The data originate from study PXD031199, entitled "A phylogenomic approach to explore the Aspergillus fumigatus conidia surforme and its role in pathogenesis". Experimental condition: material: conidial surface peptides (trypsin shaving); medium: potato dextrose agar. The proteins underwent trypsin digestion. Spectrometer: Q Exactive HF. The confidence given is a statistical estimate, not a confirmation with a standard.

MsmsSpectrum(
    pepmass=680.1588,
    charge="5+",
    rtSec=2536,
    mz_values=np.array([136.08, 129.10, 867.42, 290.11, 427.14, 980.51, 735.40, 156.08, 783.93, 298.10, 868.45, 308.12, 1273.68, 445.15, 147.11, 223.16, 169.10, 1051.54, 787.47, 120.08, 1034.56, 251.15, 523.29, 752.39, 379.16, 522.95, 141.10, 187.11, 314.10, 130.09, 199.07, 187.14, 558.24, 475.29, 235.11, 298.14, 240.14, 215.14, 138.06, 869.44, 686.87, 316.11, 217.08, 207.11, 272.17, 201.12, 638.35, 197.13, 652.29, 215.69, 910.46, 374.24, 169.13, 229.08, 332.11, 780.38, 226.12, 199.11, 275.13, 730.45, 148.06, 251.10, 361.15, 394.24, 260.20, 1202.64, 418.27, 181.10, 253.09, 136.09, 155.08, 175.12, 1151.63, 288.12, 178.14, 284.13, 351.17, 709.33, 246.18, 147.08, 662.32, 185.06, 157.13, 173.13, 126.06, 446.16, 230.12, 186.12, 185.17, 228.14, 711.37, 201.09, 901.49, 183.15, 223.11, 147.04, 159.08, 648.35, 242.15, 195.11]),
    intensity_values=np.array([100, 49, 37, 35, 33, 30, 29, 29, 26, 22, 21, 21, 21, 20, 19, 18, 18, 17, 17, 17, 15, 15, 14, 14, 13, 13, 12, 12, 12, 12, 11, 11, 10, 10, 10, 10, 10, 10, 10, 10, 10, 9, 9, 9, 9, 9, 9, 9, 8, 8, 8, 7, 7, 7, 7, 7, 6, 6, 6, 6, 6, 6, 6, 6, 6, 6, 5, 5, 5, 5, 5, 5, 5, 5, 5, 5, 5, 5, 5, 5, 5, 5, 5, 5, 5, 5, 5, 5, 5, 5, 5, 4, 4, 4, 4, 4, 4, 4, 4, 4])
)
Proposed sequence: (+42.01)-ADSELPVRPKPEETPAAPPAEGAEKGPSKSALK
P(correct): 90%
Modifications: acetylation on the N-terminus
Formula: C148H242N40O51
Theoretical neutral mass: 3395.7573 Da
Source protein: Aspartate--tRNA ligase, cytoplasmic (AFUA_2G02590, Q4WI99)
Position in protein: 2-34
Peak annotations:
147.11  y1
260.20  y2
418.27  y4
730.45  y7
787.47  y8
394.24  y8++
686.87  y14++
735.40  y15++
783.93  y16++
522.95  y16+++
229.08  b2
316.11  b3
445.15  b4
558.24  b5
910.46  b8
129.10  y1-H2O
130.09  y1-NH3
201.12  y4-NH3++
298.10  b3-H2O
427.14  b4-H2O
201.09  a2
288.12  a3
240.14  int. PAA
298.14  int. PAE
314.10  int. DSE-H2O
332.11  int. DSE
523.29  y16+++ 13C